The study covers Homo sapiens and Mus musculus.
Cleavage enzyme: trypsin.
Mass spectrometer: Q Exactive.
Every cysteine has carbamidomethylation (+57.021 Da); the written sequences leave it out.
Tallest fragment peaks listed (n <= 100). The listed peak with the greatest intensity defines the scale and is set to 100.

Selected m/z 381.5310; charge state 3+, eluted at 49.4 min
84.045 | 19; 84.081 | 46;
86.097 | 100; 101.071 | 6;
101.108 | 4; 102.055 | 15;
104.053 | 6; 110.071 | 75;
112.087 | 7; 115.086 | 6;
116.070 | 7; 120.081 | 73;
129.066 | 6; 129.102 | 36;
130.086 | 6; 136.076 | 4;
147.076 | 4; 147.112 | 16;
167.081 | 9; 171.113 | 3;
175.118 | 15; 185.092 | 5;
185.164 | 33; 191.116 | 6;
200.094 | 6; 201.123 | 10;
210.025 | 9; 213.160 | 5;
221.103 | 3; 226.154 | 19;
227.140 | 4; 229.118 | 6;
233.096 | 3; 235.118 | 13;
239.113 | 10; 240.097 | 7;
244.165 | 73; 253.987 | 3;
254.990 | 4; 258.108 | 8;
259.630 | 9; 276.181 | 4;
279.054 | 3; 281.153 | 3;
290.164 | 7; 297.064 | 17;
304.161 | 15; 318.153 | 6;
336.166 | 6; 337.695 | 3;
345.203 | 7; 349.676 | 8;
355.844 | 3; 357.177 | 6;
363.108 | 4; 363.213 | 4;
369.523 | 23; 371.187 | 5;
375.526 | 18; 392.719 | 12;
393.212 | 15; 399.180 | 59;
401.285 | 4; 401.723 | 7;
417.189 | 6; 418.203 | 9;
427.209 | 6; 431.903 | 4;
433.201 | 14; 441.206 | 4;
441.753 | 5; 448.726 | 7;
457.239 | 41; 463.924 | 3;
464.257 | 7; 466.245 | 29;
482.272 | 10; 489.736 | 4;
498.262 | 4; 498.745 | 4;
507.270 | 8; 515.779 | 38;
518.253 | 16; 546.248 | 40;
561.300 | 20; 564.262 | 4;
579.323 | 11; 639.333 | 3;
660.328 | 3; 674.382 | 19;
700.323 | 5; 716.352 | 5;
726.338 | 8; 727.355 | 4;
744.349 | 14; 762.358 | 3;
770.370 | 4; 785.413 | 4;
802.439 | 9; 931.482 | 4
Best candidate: EMRFPTHPK (99%)
Formula: C51H79N15O13S | Theoretical neutral mass: 1141.5702 Da | Mass error: +0.8 ppm | Matched intensity: 48% | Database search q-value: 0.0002 | From protein: Sperm-associated antigen 5 (SPAG5, Q96R06) | Protein positions: 279-287 | Taxon: Homo sapiens | Measured neutral mass: 1141.571 Da | Residues the ladder does not order: none
Identified fragments: [(147.11, "y1"), (244.17, "y2"), (191.12, "y3²⁺"), (482.27, "y4"), (579.32, "y5"), (290.16, "y5²⁺"), (441.75, "y7²⁺"), (507.27, "y8²⁺"), (417.19, "b3"), (564.26, "b4"), (762.36, "b6"), (129.10, "y1-H2O"), (130.09, "y1-NH3"), (226.15, "y2-H2O"), (227.14, "y2-NH3"), (363.21, "y3-H2O"), (464.26, "y4-H2O"), (498.26, "y8-H2O²⁺"), (399.18, "b3-H2O"), (200.09, "b3-H2O²⁺"), (546.25, "b4-H2O"), (744.35, "b6-H2O"), (441.21, "b7-H2O²⁺"), (489.74, "b8-H2O²⁺"), (102.06, "a1"), (233.10, "a2"), (375.53, "p-H2O³⁺"), (318.15, "int PTH-H2O"), (336.17, "int PTH"), (84.05, "imm E-H2O"), (84.08, "imm K-NH3"), (101.11, "imm K"), (104.05, "imm M"), (110.07, "imm H"), (112.09, "imm R-NH3"), (120.08, "imm F")]
Probably co-isolated: LVEQLKEER [z=3] - y1 175.12, b2 213.16, y2 304.16, y3 433.20, y4 561.30, y5 674.38, y6 802.44, y7 931.48